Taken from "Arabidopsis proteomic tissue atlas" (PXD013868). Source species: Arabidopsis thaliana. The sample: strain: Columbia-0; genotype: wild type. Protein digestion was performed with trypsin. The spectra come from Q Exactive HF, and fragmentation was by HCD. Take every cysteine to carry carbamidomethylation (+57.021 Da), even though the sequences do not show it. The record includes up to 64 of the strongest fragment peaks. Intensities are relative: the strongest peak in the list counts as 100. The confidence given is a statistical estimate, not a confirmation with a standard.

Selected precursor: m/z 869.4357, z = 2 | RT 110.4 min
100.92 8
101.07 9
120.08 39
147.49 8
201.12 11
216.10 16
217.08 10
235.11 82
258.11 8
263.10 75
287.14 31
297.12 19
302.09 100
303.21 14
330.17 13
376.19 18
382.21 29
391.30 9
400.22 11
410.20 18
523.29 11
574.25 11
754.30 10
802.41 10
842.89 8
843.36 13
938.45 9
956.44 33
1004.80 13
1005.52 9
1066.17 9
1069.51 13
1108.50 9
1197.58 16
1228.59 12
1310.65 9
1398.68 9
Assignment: EQGLLQILTEM(ox)DGFK
Probability correct: 90%
Calculated mass: 1736.8655 Da; Precursor mass error: -5.0 ppm; Cleavages seen: 6 of 14; Precursor neutral mass: 1736.857 Da; Order taken from the database: E1-Q2, G3-L4, T9-K15
Interpreted peaks:
- y7, 843.36
- y8, 956.44
- y9, 1069.51
- y10, 1197.58
- y11, 1310.65
- b2, 258.11
- y9-CH4SO, 1005.52
- b3-H2O, 297.12
- b4-H2O, 410.20
- b5-H2O, 523.29
- a3, 287.14
- immonium Q, 101.07
- immonium F, 120.08